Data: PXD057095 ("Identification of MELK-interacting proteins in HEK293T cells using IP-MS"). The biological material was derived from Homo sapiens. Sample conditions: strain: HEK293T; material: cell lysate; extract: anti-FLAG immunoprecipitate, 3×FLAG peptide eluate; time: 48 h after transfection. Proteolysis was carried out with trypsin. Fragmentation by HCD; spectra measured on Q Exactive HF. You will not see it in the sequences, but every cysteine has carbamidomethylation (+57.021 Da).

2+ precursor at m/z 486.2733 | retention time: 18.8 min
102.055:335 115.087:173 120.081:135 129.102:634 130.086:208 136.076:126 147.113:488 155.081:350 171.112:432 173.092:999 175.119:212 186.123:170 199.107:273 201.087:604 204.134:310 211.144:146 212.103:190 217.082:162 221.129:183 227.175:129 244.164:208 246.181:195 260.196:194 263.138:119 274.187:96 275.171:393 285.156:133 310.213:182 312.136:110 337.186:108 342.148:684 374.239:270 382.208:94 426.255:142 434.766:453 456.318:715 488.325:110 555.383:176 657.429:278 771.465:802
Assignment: AESEVPIVK - 0.99
PTMs: none
Formula: C43H74N10O15
Theoretical neutral mass: 970.5335 Da
Mass error: -1.5 ppm
Matched intensity: 46%
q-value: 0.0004
Peak assignments: 102.055 [E immonium]; 129.102 [y1-H2O+]; 130.086 [y1-NH3+]; 147.113 [y1+]; 173.092 [a2+]; 201.087 [b2+]; 246.181 [y2+]; 310.213 [internal VPI]; 456.318 [y4+]; 555.383 [y5+]; 771.465 [y7+]